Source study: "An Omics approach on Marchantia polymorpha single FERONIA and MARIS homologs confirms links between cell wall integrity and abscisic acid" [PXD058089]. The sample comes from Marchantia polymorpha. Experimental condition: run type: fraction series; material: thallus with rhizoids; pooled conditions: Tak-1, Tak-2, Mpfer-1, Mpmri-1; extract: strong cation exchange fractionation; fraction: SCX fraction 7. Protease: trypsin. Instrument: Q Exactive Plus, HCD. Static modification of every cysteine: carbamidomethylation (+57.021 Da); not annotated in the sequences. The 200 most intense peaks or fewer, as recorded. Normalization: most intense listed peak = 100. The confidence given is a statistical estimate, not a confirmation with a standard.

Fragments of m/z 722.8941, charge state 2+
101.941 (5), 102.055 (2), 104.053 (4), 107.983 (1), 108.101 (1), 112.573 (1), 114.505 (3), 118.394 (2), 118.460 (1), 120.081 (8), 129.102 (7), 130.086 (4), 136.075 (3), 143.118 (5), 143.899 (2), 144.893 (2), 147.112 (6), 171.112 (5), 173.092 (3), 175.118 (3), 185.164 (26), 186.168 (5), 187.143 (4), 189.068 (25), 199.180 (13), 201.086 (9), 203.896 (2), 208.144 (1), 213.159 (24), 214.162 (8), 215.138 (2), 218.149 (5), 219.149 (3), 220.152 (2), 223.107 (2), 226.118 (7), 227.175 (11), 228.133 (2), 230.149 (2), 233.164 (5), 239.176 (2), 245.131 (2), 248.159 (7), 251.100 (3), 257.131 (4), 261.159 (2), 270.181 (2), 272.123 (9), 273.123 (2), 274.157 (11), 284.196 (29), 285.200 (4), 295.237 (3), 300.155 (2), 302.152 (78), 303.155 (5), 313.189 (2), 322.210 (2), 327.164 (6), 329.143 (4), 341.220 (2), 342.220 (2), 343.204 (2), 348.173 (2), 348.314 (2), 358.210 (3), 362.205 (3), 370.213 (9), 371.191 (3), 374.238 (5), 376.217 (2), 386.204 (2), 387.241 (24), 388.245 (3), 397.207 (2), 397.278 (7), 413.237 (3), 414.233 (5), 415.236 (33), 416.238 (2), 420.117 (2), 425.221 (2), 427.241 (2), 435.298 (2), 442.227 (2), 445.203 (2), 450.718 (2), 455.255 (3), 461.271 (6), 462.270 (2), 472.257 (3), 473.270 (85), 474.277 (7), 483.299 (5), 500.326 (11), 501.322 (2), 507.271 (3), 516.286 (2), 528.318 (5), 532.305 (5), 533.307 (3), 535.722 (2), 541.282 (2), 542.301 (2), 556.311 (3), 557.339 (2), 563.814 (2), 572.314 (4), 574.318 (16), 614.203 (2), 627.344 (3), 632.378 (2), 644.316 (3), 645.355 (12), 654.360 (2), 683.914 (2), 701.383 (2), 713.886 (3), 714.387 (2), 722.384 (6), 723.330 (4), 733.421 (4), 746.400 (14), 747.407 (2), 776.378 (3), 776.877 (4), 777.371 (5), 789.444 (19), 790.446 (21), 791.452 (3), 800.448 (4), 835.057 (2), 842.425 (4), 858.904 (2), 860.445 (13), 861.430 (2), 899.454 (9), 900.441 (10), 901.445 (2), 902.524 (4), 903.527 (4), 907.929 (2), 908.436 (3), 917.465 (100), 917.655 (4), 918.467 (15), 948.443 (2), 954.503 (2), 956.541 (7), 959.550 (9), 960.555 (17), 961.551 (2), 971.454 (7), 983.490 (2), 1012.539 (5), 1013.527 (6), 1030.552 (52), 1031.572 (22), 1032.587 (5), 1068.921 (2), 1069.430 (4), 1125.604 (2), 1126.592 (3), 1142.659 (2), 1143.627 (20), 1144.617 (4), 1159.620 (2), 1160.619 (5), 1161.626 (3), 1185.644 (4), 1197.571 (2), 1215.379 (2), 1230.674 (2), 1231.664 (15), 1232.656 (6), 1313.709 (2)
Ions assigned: y1 147.112 | y2 248.159 | y3 376.217 | y4 473.270 | y5 574.318 | y6 645.355 | y7 746.400 | y8 860.445 | y9 917.465 | y10 1030.552 | y11 1143.627 | y11²⁺ 572.314 | b2 189.068 | b3 302.152 | b4 415.236 | b5 528.318 | y1-H2O 129.102 | y1-NH3 130.086 | y2-H2O 230.149 | y3-H2O 358.210 | y4-H2O 455.255 | y5-H2O 556.311 | y6-H2O 627.344 | y9-H2O 899.454 | y9-NH3 900.441 | y9-NH3²⁺ 450.718 | y10-H2O 1012.539 | y10-NH3 1013.527 | b10-H2O 954.503 | a3 274.157 | a4 387.241 | a5 500.326 | p-H2O²⁺ 713.886 | internal-GI-CO 143.118 | internal-GI 171.112 | internal-TA 173.092 | internal-IL-CO 199.180 | internal-PQ 226.118 | internal-IL 227.175 | internal-GIL 284.196 | internal-TPQ 327.164 | internal-TATP 371.191 | internal-LGNT 386.204 | internal-GILL 397.278 | immonium M 104.053 | internal-GIL 13C 285.200 | b3 13C 303.155 | a4 13C 388.245 | b4 13C 416.238 | y4 13C 474.277 | p-H2O²⁺ 13C 714.387 | y7 13C 747.407 | y9-NH3 13C 901.445 | y9 13C 918.467
Proposed peptide: MGILLGNTATPQTK (0.99)
Mods: none
Theoretical neutral mass: 1443.7755 Da
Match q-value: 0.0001
Taxon: Marchantia polymorpha